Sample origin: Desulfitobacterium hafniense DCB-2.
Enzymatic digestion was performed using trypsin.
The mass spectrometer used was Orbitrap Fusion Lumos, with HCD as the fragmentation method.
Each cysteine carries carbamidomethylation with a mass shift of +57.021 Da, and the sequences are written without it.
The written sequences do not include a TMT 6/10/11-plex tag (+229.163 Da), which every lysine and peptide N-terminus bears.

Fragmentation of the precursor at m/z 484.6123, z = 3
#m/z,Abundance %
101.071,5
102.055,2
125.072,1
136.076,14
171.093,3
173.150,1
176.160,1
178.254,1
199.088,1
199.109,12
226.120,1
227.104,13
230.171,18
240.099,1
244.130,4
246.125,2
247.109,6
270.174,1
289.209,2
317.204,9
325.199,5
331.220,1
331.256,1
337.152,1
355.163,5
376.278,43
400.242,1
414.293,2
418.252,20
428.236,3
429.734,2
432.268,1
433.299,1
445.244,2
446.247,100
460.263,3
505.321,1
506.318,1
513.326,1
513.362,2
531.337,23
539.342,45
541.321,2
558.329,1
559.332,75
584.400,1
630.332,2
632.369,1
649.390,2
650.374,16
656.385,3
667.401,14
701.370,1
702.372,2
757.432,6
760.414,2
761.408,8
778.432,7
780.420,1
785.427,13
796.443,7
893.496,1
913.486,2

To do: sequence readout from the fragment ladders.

With a charge of 3+, the precursor at m/z 484.6123 amounts to 1450.815 Da as a neutral molecule.

y ions in order from the C-terminus, measured from water plus a proton (19.018):
y1 376.278: +357.260 = K(+229.16)
y2 539.342: +163.064 = Y
y3 667.401: +128.059 = Q
y4 796.443: +129.042 = E
y5 893.496: +97.053 = P
Beyond the last y ion, up to the whole peptide (MH+): 558.33 = an unread stretch

b series, read from the N-terminus, beginning at a proton (1.007):
b1 317.204: +316.197 = S with the terminal +229.16
b2 446.247: +129.043 = E
b3 559.332: +113.085 = L/I
b4 656.385: +97.053 = P
b5 785.427: +129.042 = E
b6 913.486: +128.059 = Q
Step from the final b ion to the whole peptide (MH+ - H2O): 520.33 = tentatively K(+229.16) + Y, order unknown

Spectrum assigned to SEIPEQYK (calc. 1450.807 Da). These steps cannot tell L from I.

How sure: 99%
Fragment assignments: 101.07 = imm. Q, 102.06 = imm. E, 136.08 = imm. Y, 199.11 = internal PE-CO, 227.10 = internal PE, 230.17 = intact tag, 270.17 = y2++, 289.21 = a1, 317.20 = b1, 337.15 = internal PEQ-H2O, 355.16 = internal PEQ, 376.28 = y1, 418.25 = a2, 428.24 = b2-H2O, 446.25 = b2, 531.34 = a3, 539.34 = y2, 541.32 = b3-H2O, 559.33 = b3, 649.39 = y3-H2O, 650.37 = y3-NH3, 656.39 = b4, 667.40 = y3, 757.43 = a5, 778.43 = y4-H2O, 785.43 = b5, 796.44 = y4, 893.50 = y5, 913.49 = b6